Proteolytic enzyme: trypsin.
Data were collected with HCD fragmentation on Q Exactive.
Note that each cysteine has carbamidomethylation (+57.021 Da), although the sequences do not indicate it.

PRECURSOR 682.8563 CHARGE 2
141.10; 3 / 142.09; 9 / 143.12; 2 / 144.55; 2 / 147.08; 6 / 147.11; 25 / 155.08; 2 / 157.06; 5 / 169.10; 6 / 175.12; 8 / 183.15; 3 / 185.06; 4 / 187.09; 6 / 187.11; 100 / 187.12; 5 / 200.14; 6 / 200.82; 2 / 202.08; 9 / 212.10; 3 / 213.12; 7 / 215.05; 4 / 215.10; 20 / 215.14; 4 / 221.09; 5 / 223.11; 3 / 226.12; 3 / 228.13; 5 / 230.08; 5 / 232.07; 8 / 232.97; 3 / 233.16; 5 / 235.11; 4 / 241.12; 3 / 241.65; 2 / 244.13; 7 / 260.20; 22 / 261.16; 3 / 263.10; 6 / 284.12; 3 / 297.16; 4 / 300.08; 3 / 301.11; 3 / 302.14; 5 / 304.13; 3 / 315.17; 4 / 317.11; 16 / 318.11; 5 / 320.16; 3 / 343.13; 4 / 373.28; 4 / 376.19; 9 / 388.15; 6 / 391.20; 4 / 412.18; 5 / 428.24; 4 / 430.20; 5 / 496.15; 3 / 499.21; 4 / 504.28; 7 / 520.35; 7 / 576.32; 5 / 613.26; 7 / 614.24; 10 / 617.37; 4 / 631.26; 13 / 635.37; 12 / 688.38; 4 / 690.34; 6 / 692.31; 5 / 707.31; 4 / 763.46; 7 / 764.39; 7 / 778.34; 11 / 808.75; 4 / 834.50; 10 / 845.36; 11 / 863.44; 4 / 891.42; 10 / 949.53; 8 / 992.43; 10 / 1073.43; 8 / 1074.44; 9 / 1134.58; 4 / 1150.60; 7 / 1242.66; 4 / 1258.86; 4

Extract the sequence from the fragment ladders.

The 2+ precursor ion, m/z 682.8563, has neutral mass 1363.698 Da.

The y-ion series, read from the C-terminus, with a start of 19.018 (water plus a proton):
y1 147.11: +128.09 = K
y2 260.20: +113.09 = L/I
y3 373.28: +113.08 = L/I
y4 520.35: +147.07 = F
y5 635.37: +115.02 = D
y6 763.46: +128.09 = K
y7 834.50: +71.04 = A
y8 949.53: +115.03 = D
y10 1150.60: +201.07 = maybe N + S; order not shown
Last y ion to whole peptide (MH+): 214.11 = maybe D + V; order not shown

b ladder (N-terminus first), start = proton (1.007):
b2 215.10: +214.09 = maybe D + V; order not shown
b3 302.14: +87.04 = S
b? 845.36: +543.22 = residues left unassigned
b? 992.43: +147.07 = F
Delta mass, final b ion to full peptide (MH+ minus water): 354.26 = residues left unassigned

The complement of y 949.53 lies 114.04 from b 302.14: N

What the steps support is [214.09]SNDAKDFLLK; they leave the rest open. Leu and Ile weigh the same, so both are written L.

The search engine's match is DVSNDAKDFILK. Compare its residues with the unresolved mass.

214.09 Da is DV, whose residues add up to 214.095.
Peptide mass: 1363.698 Da (calculated).

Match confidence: 99%
Ion assignments:
187.11 → a2
147.11 → y1
260.20 → y2
215.10 → b2
317.11 → internal SND
635.37 → y5
845.36 → b8
992.43 → b9
834.50 → y7
376.19 → internal DFI
202.08 → internal SN
949.53 → y8
520.35 → y4
504.28 → internal KDFI
763.46 → y6
244.13 → internal KD
1150.60 → y10
263.10 → internal DF
388.15 → internal SNDA
200.14 → internal AK
302.14 → b3
233.16 → internal FI-CO
230.08 → internal ND
373.28 → y3
315.17 → internal DAK
235.11 → internal DF-CO
391.20 → internal KDF
617.37 → y5-H2O
261.16 → internal FI
284.12 → b3-H2O
301.11 → internal NDA